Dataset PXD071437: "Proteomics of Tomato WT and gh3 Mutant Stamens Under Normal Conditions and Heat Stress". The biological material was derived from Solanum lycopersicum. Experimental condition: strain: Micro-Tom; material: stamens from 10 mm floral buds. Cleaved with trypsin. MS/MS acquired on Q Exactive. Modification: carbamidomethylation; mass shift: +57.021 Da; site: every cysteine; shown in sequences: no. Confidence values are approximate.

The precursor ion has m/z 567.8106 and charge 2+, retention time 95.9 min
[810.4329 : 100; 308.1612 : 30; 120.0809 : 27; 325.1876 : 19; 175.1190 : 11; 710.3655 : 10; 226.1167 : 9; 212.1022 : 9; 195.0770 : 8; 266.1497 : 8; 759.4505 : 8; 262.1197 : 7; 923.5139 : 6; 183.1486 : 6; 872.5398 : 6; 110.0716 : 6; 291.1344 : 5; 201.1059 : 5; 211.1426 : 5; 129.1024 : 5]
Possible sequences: {"NPLPMFFLR": "90%"}
Chemical formula: C55H83N13O11S
Theoretical neutral mass: 1133.6056 Da
Precursor error: +0.9 ppm
Intensity explained: 77%
Backbone bonds with an ion: 3 of 8
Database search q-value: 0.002
From protein: AMP deaminase (LOC101246464, A0A3Q7HYM8)
Taxon: Solanum lycopersicum
Residues the ladder does not order: N1-P2, P4-L8
Ions assigned: 810.4329: y6 | 308.1612: b3-NH3 | 120.0809: imm(F) | 325.1876: b3 | 175.1190: y1 | 212.1022: b2 | 195.0770: b2-NH3 | 923.5139: y7 | 183.1486: internal-PL-CO | 211.1426: internal-PL